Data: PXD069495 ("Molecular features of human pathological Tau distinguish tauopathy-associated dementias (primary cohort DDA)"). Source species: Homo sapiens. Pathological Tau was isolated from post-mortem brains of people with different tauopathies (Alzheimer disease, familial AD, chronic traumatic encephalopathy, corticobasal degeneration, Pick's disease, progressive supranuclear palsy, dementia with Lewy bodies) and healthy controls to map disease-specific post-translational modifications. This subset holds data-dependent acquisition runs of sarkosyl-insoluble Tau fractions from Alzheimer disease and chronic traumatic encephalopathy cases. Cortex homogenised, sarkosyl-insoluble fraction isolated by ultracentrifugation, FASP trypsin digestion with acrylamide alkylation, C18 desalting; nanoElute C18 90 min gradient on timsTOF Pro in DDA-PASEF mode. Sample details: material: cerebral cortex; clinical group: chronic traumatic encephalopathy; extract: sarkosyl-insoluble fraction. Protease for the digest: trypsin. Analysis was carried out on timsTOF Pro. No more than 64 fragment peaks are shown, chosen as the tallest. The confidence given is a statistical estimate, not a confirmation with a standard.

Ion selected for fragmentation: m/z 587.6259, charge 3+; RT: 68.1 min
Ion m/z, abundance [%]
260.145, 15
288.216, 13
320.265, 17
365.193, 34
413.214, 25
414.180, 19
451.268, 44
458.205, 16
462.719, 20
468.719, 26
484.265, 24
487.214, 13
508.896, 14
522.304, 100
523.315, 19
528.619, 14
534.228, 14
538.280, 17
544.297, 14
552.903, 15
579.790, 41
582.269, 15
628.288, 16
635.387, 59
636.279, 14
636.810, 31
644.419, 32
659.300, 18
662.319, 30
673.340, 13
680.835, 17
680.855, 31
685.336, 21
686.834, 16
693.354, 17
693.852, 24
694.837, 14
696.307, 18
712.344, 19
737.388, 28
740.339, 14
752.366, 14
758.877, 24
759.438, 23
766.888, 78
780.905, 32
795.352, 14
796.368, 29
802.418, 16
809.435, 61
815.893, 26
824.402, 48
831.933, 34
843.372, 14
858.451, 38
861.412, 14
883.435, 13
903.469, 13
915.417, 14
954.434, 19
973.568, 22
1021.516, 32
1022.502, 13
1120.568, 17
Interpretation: LDFINHYANLFHEK
Reliability: 0.90
Molecular formula: C83H117N21O22
Monoisotopic mass: 1759.8682 Da
Mass error: -7.0 ppm
Bond coverage: 8 of 13
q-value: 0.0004
Source protein: Cytoplasmic dynein 1 heavy chain 1 (DYNC1H1, Q14204)
Position in protein: 3177-3190
Taxon: Homo sapiens
Measured neutral mass: 1759.856 Da
Termini: one end was not made by the enzyme
Fragment annotation: y3 413.214, y7 858.451, y8 1021.516, y9++ 579.790, y10++ 636.810, y11++ 693.354, y12++ 766.888, y13++ 824.402, y13-NH3++ 815.893, internal INH 365.193, internal FHE 414.180, y11++ isotope 693.852